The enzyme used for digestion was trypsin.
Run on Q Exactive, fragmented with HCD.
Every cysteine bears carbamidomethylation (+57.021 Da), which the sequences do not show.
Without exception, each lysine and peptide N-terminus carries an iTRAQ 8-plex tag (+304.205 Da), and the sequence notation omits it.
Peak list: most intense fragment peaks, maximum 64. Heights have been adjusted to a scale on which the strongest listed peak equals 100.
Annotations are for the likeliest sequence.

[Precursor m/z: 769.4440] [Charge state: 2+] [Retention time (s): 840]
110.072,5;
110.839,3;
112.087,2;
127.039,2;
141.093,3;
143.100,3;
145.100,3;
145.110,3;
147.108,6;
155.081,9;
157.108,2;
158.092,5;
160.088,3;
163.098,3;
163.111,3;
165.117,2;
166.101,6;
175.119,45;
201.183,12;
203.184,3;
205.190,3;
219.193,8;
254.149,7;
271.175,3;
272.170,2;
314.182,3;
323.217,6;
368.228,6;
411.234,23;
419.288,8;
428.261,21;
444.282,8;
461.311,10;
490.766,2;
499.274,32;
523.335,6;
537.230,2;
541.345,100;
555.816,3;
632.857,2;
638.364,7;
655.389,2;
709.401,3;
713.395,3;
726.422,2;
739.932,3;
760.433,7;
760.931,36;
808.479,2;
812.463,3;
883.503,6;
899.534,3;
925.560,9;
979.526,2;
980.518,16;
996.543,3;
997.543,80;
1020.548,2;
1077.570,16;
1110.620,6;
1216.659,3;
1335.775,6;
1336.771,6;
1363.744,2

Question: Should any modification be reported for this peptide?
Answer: None.

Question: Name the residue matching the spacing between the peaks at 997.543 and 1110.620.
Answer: A difference of 113.077 is observed; it matches leucine or isoleucine (L/I), residue mass 113.084.

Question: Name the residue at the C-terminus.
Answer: Arginine, i.e. R.

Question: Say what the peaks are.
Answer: 175.12 (y1 +R); 428.26 (y4 +PGV); 541.35 (y5 +I); 713.40 (y7 +GD); 812.46 (y8 +V); 883.50 (y9 +A); 1020.55 (y10 +H); 1077.57 (y11 +G); 461.31 (b1 +R); 655.39 (b3 +GH); 726.42 (b4 +A); 997.54 (b7 +VGD); 499.27 (b7²⁺); 1110.62 (b8 +I); 555.82 (b8²⁺); 632.86 (b10²⁺ +PG); 1363.74 (b11 +V); 157.11 (y1-H2O); 158.09 (y1-NH3); 314.18 (y3-NH3); 411.23 (y4-NH3); 638.36 (b3-NH3); 709.40 (b4-NH3); 808.48 (b5-NH3); 979.53 (b7-H2O); 980.52 (b7-NH3); 490.77 (b7-NH3²⁺); 1335.78 (a11); 760.43 (p-H2O²⁺); 760.93 (p-NH3²⁺); 155.08 (int. PG); 254.15 (int. PGV); 110.07 (immonium H); 112.09 (immonium R-NH3); 1336.77 (a11 M+1)

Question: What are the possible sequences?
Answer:
1. RGHAVGDIPGVR [99%]